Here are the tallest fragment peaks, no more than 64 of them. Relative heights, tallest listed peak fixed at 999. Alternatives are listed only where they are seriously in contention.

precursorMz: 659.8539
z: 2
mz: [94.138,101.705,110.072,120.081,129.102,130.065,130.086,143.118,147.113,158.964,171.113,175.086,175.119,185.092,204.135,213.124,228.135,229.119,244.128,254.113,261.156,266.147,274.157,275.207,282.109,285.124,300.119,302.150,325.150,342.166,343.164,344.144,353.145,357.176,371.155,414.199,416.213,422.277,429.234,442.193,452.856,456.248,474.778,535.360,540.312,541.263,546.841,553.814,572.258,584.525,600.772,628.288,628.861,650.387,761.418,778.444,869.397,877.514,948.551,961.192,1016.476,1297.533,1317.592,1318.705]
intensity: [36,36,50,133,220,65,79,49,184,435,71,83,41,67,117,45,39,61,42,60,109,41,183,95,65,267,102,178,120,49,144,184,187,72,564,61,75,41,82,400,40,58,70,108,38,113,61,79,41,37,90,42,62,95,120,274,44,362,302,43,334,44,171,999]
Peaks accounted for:
1318.705 → p
371.155 → b(4)
442.193 → b(5)
877.514 → y(7)
948.551 → y(8)
778.444 → y(6)
129.102 → y(1)-18
353.145 → b(4)-18
147.113 → y(1)
120.081 → imm F
761.418 → y(6)-17
541.263 → b(6)
535.360 → y(4)
300.119 → b(3)
275.207 → y(2)
650.387 → y(5)
130.086 → y(1)-17
553.814 → y(10)^2
357.176 → QDL internal
171.113 → AV internal
474.778 → y(8)^2
185.092 → a(2)
282.109 → b(3)-18
229.119 → DL internal
414.199 → a(5)
456.248 → VQDL internal
143.118 → AV-28 internal
422.277 → y(3)
228.135 → VQ internal
Proposed peptide: (-17.03)-QTSAAVQDLFKK
Match confidence: near certain
Modifications: cyclisation to pyroglutamate on the N-terminus
Theoretical neutral mass: 1317.6929 Da
Precursor error: +0.3 ppm
Bond coverage: 10 of 11
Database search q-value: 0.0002
Organism: Candidatus Nitrosocaldus
Residues the ladder does not order: Q1-T2

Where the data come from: Sample: Candidatus Nitrosocaldus cavascurensis. Conditions of this sample: material: cell membrane fraction; medium: freshwater medium with 1 mM ammonium chloride and 1 mM pyruvate; setting: bioreactor batch culture at 68 °C, pH 7.0; extract: n-dodecyl-beta-D-maltoside solubilized membrane proteins, blue-native PAGE gel bands. The protease here was trypsin. Instrument used: Q Exactive HF. Fragments with a clear isotope pattern were recalculated as singly charged ions.